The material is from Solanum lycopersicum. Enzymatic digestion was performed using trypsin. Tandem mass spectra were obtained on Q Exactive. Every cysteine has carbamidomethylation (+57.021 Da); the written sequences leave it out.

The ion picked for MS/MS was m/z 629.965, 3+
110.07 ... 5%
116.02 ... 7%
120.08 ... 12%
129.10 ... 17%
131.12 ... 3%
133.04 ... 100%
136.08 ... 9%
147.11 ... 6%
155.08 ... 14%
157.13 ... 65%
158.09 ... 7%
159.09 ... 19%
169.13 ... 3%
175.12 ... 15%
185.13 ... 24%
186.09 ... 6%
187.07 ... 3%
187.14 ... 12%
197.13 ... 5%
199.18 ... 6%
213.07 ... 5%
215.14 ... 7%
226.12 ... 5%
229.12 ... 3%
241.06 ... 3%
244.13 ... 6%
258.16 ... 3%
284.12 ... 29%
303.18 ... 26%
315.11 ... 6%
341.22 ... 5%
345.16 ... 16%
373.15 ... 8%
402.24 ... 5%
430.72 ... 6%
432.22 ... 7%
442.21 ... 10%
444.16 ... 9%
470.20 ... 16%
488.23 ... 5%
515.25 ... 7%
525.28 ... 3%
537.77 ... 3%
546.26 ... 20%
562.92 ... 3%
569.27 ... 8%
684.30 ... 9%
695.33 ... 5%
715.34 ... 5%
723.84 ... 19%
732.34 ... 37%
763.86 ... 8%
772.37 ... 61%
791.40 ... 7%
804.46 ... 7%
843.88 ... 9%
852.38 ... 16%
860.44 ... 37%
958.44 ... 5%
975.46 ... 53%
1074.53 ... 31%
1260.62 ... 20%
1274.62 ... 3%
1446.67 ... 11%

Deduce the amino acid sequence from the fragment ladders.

Precursor neutral mass is 1886.873 Da (m/z 629.965, charge state 3+).

With water plus a proton (19.018) as the starting point, the y ladder from the C-terminus reads:
y1 175.12: +156.10 = R
y2 303.18: +128.06 = Q
y3 432.22: +129.04 = E
y4 546.26: +114.04 = N
y5 732.34: +186.08 = W
y6 860.44: +128.10 = K
y7 975.46: +115.02 = D
y8 1074.53: +99.07 = V
y9 1260.62: +186.09 = W
y11 1446.67: +186.05 = a gap that may be A + D, or E + G (this step gives no order)
Last y ion to whole peptide (MH+): 441.21 = a gap, left open

b ladder as read from the N-terminus, with a proton (1.007) as the base:
b2 185.13: +184.12 = a gap that may be A + L/I (this step gives no order)
b3 345.16: +160.03 = C(+57.02)
b4 442.21: +97.05 = P

So far the sequence reads (184.12 Da)CP(186.05 Da)WVDKWNEQR, with masses in place of the unread parts.

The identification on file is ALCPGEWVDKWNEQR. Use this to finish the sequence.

184.12 Da is AL, whose residues add up to 184.121.
186.05 Da is GE, whose residues add up to 186.064.
Whole peptide: calculated 1886.873 Da, measured 1886.873.

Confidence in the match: 99%
Ions assigned: 133.04 C(cam) immonium | 155.08 int PG | 157.13 a2 | 158.09 y1-NH3 | 159.09 W immonium | 175.12 y1 | 185.13 b2 | 187.07 int GE | 244.13 int DK | 284.12 int PGE | 303.18 y2 | 315.11 int CPG | 345.16 b3 | 373.15 int GEW | 430.72 y6++ | 432.22 y3 | 442.21 b4 | 444.16 int CPGE | 470.20 int PGEW | 488.23 y7++ | 515.25 y12+++ | 537.77 y8++ | 546.26 y4 | 569.27 int PGEWV | 684.30 int PGEWVD | 695.33 y10++ | 723.84 y11++ | 732.34 y5 | 763.86 y12-NH3++ | 772.37 y12++ | 843.88 y13-NH3++ | 852.38 y13++ | 860.44 y6 | 958.44 y7-NH3 | 975.46 y7 | 1074.53 y8 | 1260.62 y9 | 1446.67 y11